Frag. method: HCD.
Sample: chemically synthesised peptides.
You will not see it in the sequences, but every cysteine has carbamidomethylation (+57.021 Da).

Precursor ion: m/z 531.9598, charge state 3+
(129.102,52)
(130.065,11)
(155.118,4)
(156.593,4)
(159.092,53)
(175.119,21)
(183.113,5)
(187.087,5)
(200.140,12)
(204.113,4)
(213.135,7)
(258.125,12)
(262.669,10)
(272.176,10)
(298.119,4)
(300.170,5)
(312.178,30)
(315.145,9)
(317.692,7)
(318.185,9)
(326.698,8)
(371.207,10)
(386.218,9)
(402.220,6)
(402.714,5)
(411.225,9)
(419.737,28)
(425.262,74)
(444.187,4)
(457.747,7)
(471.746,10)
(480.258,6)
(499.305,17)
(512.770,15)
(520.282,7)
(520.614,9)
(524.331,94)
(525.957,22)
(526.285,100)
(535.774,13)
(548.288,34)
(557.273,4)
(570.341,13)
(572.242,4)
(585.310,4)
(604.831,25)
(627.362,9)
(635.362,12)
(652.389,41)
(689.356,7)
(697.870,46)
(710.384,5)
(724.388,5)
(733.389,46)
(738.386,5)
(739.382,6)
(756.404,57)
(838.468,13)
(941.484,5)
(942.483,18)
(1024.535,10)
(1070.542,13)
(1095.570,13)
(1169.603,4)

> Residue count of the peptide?
Residues: 13.

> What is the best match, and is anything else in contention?
KAWIAGEWQVLHR (0.99)

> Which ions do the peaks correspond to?
m/z 156.593: y2^2
m/z 159.092: imm(W)
m/z 175.119: y1
m/z 183.113: b2-NH3
m/z 200.140: b2
m/z 213.135: y3^2
m/z 258.125: AW internal
m/z 262.669: y4^2
m/z 272.176: WI-CO internal
m/z 300.170: WI internal
m/z 312.178: y2
m/z 315.145: WQ internal
m/z 318.185: y5-NH3^2
m/z 326.698: y5^2
m/z 371.207: AWI internal
m/z 386.218: b3
m/z 411.225: y6-NH3^2
m/z 419.737: y6^2
m/z 425.262: y3
m/z 444.187: EWQ internal
m/z 471.746: b8^2
m/z 499.305: b4
m/z 512.770: y8^2
m/z 524.331: y4
m/z 525.957: precursor-H2O^3
m/z 526.285: precursor-NH3^3
m/z 535.774: b9^2
m/z 548.288: y9^2
m/z 570.341: b5
m/z 585.310: b10^2
m/z 604.831: y10^2
m/z 627.362: b6
m/z 635.362: y5-NH3
m/z 652.389: y5
m/z 689.356: y11-NH3^2
m/z 697.870: y11^2
m/z 710.384: b12^2
m/z 724.388: y12-H2O^2
m/z 733.389: y12^2
m/z 739.382: b7-NH3
m/z 756.404: b7
m/z 838.468: y6
m/z 942.483: b8
m/z 1024.535: y8
m/z 1070.542: b9
m/z 1095.570: y9
m/z 1169.603: b10

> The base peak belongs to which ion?
That peak, m/z 526.285, is precursor-NH3^3: the whole peptide after loss of ammonia.

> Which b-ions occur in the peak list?
b2, b3, b4, b5, b6, b7, b8, b9, b10 and b12.